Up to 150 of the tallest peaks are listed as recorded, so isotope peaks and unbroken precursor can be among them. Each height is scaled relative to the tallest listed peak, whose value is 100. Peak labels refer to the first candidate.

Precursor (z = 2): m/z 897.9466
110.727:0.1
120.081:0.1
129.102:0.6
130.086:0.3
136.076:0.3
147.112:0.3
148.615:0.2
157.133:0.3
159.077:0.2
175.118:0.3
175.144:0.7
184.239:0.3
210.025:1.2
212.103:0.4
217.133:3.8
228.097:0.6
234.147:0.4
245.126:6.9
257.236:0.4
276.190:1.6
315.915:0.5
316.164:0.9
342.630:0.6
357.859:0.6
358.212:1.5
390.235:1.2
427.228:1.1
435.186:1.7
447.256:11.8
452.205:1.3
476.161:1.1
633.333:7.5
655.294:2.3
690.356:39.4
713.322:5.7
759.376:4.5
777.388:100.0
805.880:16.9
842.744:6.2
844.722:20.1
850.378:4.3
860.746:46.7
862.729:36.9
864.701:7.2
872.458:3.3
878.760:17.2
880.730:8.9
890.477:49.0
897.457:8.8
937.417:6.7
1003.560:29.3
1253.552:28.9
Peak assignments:
  147.112 y1 +K
  234.147 y2 +S
  452.205 y3 +W[Dioxidation]
  713.322 y5 +NF
  850.378 y6 +H
  937.417 y7 +S
  1253.552 y10 +SQT
  805.880 y13++ +PFL
  129.102 y1-H2O
  130.086 y1-NH3
  435.186 y3-NH3
  157.133 a2
  120.081 F immonium
Suggested sequence: LAPFLSQTSHNFW[Dioxidation]SK
Estimated confidence: possible, 40%
Not ruled out: none close

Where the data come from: The sample originates from Chlamydomonas reinhardtii. Conditions of this sample: material: isolated lipid droplets; treatment: nitrogen starvation; genotype: wild type. Proteins were cut into peptides with trypsin. Instrument | Q Exactive HF.